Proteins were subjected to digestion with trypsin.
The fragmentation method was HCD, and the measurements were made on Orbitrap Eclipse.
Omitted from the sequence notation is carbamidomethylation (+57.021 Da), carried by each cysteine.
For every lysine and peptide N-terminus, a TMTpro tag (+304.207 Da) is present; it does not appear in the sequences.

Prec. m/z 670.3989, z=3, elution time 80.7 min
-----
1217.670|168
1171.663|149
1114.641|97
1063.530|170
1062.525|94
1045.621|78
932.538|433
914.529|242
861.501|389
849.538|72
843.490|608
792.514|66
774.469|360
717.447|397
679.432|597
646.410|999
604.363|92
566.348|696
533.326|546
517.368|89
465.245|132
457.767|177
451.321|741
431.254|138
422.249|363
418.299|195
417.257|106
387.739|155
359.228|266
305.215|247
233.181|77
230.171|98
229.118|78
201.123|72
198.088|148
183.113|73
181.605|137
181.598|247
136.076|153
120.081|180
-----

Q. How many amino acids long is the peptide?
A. It has 14 residues.

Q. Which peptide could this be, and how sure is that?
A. IDLAGSALS[+27.9949]GILDK
Chance of being right: 90%
Lower-ranked matches: none found

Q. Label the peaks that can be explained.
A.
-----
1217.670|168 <b10>
1171.663|149 <n/a>
1114.641|97 <n/a>
1063.530|170 <n/a>
1062.525|94 <n/a>
1045.621|78 <b8>
932.538|433 <b7>
914.529|242 <b7-18>
861.501|389 <b6>
849.538|72 <y5>
843.490|608 <b6-18>
792.514|66 <y4>
774.469|360 <b5>
717.447|397 <b4>
679.432|597 <y3>
646.410|999 <b3>
604.363|92 <n/a>
566.348|696 <y2>
533.326|546 <b2>
517.368|89 <n/a>
465.245|132 <n/a>
457.767|177 <n/a>
451.321|741 <y1>
431.254|138 <n/a>
422.249|363 <n/a>
418.299|195 <b1>
417.257|106 <n/a>
387.739|155 <n/a>
359.228|266 <n/a>
305.215|247 <intact tag>
233.181|77 <n/a>
230.171|98 <n/a>
229.118|78 <DL internal>
201.123|72 <DL-28 internal>
198.088|148 <n/a>
183.113|73 <n/a>
181.605|137 <n/a>
181.598|247 <n/a>
136.076|153 <n/a>
120.081|180 <n/a>
-----